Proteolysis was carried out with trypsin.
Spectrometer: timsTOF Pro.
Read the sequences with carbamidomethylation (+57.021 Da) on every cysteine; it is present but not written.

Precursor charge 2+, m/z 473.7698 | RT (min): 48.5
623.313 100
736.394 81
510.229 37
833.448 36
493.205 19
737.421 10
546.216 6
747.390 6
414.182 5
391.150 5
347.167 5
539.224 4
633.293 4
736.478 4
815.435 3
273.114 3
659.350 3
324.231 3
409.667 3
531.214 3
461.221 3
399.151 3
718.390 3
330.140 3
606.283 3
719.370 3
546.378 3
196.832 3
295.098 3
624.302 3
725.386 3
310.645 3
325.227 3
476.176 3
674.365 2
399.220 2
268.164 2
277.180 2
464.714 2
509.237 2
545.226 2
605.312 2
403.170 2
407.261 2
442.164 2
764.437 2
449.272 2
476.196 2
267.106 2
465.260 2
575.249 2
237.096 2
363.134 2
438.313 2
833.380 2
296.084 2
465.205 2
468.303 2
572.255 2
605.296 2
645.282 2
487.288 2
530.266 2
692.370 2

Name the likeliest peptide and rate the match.
LPLLYGDR - almost certain

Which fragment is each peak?
- 324.231: b3
- 330.140: y3-NH3
- 347.167: y3
- 465.260: precursor-NH3^2+
- 487.288: int(PLLY)
- 493.205: y4-NH3
- 510.229: y4
- 606.283: y5-NH3
- 623.313: y5
- 718.390: y6-H2O
- 719.370: y6-NH3
- 736.394: y6
- 815.435: y7-H2O
- 833.448: y7

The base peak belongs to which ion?
Ion y5 is the peak at m/z 623.313: the last 5 residues (LYGDR), charge 1+.

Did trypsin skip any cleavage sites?
It has none.

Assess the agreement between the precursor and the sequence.
Expected m/z 473.7715; deviation -3.5 ppm.